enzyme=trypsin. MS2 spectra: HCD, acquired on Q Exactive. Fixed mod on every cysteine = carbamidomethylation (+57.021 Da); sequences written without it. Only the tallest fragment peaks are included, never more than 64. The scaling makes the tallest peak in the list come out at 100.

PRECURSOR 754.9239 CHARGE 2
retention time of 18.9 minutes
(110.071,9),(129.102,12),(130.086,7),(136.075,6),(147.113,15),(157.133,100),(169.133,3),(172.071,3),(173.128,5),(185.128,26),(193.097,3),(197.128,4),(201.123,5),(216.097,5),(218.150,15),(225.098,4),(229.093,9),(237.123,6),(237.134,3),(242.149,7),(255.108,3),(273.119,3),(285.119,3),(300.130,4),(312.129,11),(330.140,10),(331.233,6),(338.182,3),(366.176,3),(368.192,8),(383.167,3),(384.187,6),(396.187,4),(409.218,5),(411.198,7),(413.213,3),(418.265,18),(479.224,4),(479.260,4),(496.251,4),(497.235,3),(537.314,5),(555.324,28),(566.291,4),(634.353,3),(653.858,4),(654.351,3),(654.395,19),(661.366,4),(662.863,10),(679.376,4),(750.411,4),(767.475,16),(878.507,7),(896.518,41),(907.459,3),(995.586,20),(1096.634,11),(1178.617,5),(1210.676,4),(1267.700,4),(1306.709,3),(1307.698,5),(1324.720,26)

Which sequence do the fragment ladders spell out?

The precursor's neutral mass is 1507.833 Da, given m/z 754.9239 and charge 2+.

y ions in order from the C-terminus, measured from water plus a proton (19.018):
y1 147.113: +128.095 = K
y2 218.150: +71.037 = A
y3 331.233: +113.083 = L/I
y4 418.265: +87.032 = S
y5 555.324: +137.059 = H
y6 654.395: +99.071 = V
y7 767.475: +113.080 = L/I
y8 896.518: +129.043 = E
y9 995.586: +99.068 = V
y10 1096.634: +101.048 = T
y11 1210.676: +114.042 = N
y12 1267.700: +57.024 = G
y13 1324.720: +57.020 = G
MH+ exceeds the last y ion by 184.12, corresponding to possibly A + L/I (order not shown)

Reading the b ions from the N-terminus, with a proton (1.007) as the start:
b2 185.128: +184.121 = possibly A + L/I (order not shown)
b3 242.149: +57.021 = G
b5 413.213: +171.064 = possibly G + N (order not shown)
b(n) 1178.617: +765.404 = a gap (residues unknown)
The whole peptide (MH+ - H2O) lies 312.21 above the last b ion, matching a gap consistent with R + R

Putting the steps together: [184.121]GGNTVELVHSLAK. This is not a full sequence. L stands for leucine or isoleucine, which have the same mass.

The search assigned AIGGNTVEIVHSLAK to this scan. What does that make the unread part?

184.121: AI, 184.121 by calculation
The whole peptide comes to 1507.836 Da, against 1507.833 measured.

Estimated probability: 99%
Ion assignments:
- 157.133: a2
- 896.518: y8
- 555.324: y5
- 185.128: b2
- 1324.720: y13
- 995.586: y9
- 654.395: y6
- 418.265: y4
- 767.475: y7
- 147.113: y1
- 218.150: y2
- 129.102: y1-H2O
- 1096.634: y10
- 662.863: y13²⁺
- 330.140: int GGNT
- 229.093: int GGN
- 110.071: immonium H
- 242.149: b3
- 878.507: y8-H2O
- 130.086: y1-NH3
- 331.233: y3
- 216.097: int NT
- 1307.698: y13-NH3
- 201.123: y2-NH3
- 537.314: y5-H2O
- 1178.617: b12
- 409.218: int HSLA
- 1210.676: y11
- 479.260: int EIVH
- 225.098: int HS
- 653.858: y13-H2O²⁺
- 496.251: b6-H2O
- 396.187: b5-NH3
- 1267.700: y12
- 1306.709: y13-H2O
- 654.351: y13-NH3²⁺
- 273.119: int GNT
- 497.235: b6-NH3
- 338.182: int HSL
- 172.071: int GN
- 255.108: int GNT-H2O
- 413.213: b5
- 237.134: int VH
- 634.353: y12²⁺